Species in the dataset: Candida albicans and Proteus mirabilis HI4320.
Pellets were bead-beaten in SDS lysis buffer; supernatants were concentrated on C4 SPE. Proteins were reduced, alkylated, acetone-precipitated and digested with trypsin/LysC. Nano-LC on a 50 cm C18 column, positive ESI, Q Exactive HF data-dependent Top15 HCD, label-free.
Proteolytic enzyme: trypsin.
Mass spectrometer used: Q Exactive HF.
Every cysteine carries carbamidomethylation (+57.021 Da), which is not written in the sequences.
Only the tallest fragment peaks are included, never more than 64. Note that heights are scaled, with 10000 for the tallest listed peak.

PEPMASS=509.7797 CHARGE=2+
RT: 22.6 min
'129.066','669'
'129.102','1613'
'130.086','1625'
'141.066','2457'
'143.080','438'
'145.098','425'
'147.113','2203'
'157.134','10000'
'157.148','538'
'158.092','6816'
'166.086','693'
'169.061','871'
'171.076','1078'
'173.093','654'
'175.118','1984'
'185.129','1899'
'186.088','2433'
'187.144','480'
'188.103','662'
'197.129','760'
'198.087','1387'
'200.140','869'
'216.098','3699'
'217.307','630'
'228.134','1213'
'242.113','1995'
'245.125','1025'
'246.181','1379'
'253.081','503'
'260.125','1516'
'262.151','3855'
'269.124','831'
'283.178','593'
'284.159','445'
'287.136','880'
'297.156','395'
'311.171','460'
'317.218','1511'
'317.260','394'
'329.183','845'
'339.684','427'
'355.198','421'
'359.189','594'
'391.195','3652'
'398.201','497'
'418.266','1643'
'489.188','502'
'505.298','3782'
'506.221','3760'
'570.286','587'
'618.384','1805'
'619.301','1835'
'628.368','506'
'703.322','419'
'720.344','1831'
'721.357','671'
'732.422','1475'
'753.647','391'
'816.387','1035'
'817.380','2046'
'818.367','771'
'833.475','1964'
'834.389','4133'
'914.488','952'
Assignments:
mz,ion
147.113,y1 +K
246.181,y2 +V
317.218,y3 +A
418.266,y4 +T
505.298,y5 +S
618.384,y6 +I
732.422,y7 +N
833.475,y8 +T
186.088,b2 +NA
287.136,b3 +T
129.102,y1-H2O
130.086,y1-NH3
169.061,b2-NH3
269.124,b3-H2O
158.092,a2
242.113,int. STA-H2O
260.125,int. STA
311.171,int. TNI-H2O
329.183,int. TNI
Assignment: NATNISTAVK [0.99]
Chemical formula: C42H75N13O16
Explained intensity: 36%
Bonds covered: 8 of 9
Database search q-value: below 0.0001
Species: Proteus mirabilis
Observed mass: 1017.545 Da
Stretches of unproven order: N1-A2
Further peaks fit a co-eluting peptide: AINTIDESR [z=2] - y1 175.118, b2 185.129, y2 262.151, y3 391.195, y4 506.221, y5 619.301, y7 834.389